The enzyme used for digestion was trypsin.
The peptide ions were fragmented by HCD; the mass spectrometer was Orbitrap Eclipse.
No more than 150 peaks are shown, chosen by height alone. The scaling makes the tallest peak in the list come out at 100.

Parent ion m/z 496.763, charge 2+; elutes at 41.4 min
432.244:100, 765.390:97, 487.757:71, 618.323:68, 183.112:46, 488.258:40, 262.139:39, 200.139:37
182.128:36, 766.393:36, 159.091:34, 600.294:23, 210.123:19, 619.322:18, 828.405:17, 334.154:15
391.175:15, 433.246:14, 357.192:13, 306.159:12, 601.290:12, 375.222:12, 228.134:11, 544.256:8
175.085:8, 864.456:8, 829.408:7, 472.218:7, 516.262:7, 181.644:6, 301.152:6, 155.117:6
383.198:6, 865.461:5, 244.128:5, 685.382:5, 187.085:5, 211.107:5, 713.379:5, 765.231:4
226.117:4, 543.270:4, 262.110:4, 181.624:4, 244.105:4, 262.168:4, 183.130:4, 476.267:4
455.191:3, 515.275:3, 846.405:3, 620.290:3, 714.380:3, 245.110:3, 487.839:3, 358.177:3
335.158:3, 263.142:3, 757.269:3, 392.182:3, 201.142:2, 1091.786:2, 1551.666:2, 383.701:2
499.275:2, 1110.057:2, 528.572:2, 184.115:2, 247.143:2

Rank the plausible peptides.
QVFWGLDK
Probability correct: 99%

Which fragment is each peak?
imm(W) 159.091; a2 200.139; a2+i 201.142; b2-H2O 210.123; b2-NH3 211.107; b2 228.134; int(WG) 244.105; y2-H2O 244.128; int(VF) 247.143; y2 262.139; y2+i 263.142; y5-NH3²⁺ 301.152; int(FW-CO) 306.159; int(FW) 334.154; int(FW)+i 335.158; b3-H2O 357.192; b3-NH3 358.177; y3 375.222; y6²⁺ 383.198; y6²⁺+i 383.701; int(FWG) 391.175; int(FWG)+i 392.182; y4 432.244; y4+i 433.246; int(WGLD) 472.218; p-H2O²⁺ 487.757; p-H2O²⁺+i 488.258; b4-H2O 543.270; b4-NH3 544.256; b5-H2O 600.294; y5-NH3 601.290; y5 618.323; y5+i 619.322; b6-H2O 713.379; b6-H2O+i 714.380; y6 765.390; y6+i 766.393; b7-H2O 828.405; b7-H2O+i 829.408; b7 846.405; y7 864.456; y7+i 865.461